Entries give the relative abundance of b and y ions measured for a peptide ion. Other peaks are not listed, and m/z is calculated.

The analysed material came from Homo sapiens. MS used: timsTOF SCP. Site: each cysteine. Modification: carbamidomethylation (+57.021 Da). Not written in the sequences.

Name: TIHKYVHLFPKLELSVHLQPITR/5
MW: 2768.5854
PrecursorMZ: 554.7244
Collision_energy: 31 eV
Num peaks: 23
215.139 46 b2
276.167 30 y2
352.198 33 b3
389.251 46 y3
432.756 77 y7^2
440.245 35 b7^2
480.293 26 b4
486.303 100 y4
496.787 26 b8^2
525.806 48 y9^2
570.322 20 b9^2
582.348 6 y10^2
614.362 36 y5
643.356 11 b5
646.870 41 y11^2
703.412 40 y12^2
727.446 48 y6
767.459 32 y13^2
815.986 41 y14^2
864.505 21 y7
879.484 16 b7
953.551 20 b16^2
963.573 10 y8

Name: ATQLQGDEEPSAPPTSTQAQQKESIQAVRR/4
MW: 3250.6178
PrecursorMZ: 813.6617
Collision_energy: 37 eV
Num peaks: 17
301.151 67 b3
414.235 31 b4
415.254 76 y7^2
479.775 59 y8^2
542.293 41 b5
599.315 77 b6
707.400 81 y12^2
714.342 59 b7
843.384 71 b8
865.469 72 y15^2
915.993 100 y16^2
958.543 39 y8
964.519 89 y17^2
972.427 29 b9
1013.045 70 y18^2
1048.564 39 y19^2
1092.080 42 y20^2

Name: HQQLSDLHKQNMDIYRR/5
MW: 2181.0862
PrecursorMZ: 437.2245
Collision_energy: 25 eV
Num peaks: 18
266.125 20 b2
304.187 32 y4^2
331.220 28 y2
361.701 21 y5^2
394.183 28 b3
427.221 28 y6^2
484.243 23 y7^2
494.283 27 y3
507.267 23 b4
548.272 49 y8^2
594.299 33 b5
607.367 24 y4
612.319 100 y9^2
680.849 12 y10^2
709.326 15 b6
722.394 11 y5
737.391 18 y11^2
788.370 20 b13^2

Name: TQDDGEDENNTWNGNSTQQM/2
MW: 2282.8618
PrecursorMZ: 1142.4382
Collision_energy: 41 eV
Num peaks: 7
278.117 17 y2
406.175 62 y3
460.167 100 b4
765.320 18 y7
879.362 38 y8
1004.344 63 b9
1065.442 73 y9